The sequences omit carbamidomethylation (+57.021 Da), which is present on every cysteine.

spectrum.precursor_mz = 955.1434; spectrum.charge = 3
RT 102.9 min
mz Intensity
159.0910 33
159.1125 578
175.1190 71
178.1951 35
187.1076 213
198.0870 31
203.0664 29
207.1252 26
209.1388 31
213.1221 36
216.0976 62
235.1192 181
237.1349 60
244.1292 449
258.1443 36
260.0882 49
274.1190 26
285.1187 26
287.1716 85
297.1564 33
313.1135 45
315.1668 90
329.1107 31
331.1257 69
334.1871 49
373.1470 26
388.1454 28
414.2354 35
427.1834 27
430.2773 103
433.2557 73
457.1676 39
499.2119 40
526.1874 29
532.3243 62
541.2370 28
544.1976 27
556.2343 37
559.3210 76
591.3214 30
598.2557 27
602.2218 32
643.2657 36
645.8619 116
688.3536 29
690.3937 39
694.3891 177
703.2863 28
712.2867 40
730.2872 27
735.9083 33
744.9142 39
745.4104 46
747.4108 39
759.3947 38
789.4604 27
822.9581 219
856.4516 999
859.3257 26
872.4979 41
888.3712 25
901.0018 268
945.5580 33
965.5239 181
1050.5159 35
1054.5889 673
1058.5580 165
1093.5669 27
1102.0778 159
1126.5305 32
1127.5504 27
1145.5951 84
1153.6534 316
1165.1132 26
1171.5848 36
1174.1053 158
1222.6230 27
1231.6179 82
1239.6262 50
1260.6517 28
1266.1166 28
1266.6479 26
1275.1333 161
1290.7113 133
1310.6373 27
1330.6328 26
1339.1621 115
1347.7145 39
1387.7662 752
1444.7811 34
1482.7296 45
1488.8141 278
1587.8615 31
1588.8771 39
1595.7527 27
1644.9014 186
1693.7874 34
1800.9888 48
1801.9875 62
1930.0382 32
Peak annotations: y8 (856.4516), y13 (1387.7662), y10 (1054.5889), a2 (159.1125), b3 (244.1292), y11 (1153.6534), y14 (1488.8141), y18++ (901.0018), y16++ (822.9581), b2 (187.1076), y16 (1644.9014), y19++ (965.5239), int(PH) (235.1192), y13++ (694.3891), y20++ (1058.5580), y25++ (1275.1333), y21++ (1102.0778), y23++ (1174.1053), y12 (1290.7113), y12++ (645.8619), y27++ (1339.1621), y4 (430.2773), b4 (315.1668), a4 (287.1716), y22++ (1145.5951), y24++ (1231.6179), y5 (559.3210), int(PHVV) (433.2557), y1 (175.1190), int(GASD) (331.1257), y18 13C (1801.9875), int(GAS) (216.0976), int(PHVVV) (532.3243), int(HV) (237.1349), int(PHV) (334.1871), int(SDG) (260.0882), y18 (1800.9888), y14++ 13C (745.4104), y17++ (872.4979), b6-H2O (499.2119), y14++ (744.9142), y7 (759.3947), b7-H2O (556.2343), b8-H2O (643.2657), int(GVT) (258.1443), b4-H2O (297.1564), y14-H2O++ (735.9083), W immonium (159.0910), y19 (1930.0382), int(HV-CO) (209.1388), int(GAS-H2O) (198.0870), int(SD) (203.0664), y21-NH3++ (1093.5669), y24-H2O++ (1222.6230), int(PAEE) (427.1834), int(PH-CO) (207.1252), int(SW) (274.1190)
Possible peptides:
1. SVGASDGSSWEGVGVTPHVVVPAEEALAR (confidence 99%)
Modifications: none
Calculated monoisotopic mass: 2862.4148 Da
Precursor mass error: -2.2 ppm
Bonds covered: 22 of 28
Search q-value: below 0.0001
Measured neutral mass: 2862.408 Da
Order not fixed by the main ion series: S1-V2, G14-V15, A23-E24, A26-A28

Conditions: In terms of species, the sample is from Homo sapiens. Sample details: material: retinal pigment epithelium, organelle-enriched fraction; clinical group: early AMD (Minnesota Grading System stage 2). The proteins had been digested by trypsin. MS instrument: Orbitrap Fusion Lumos.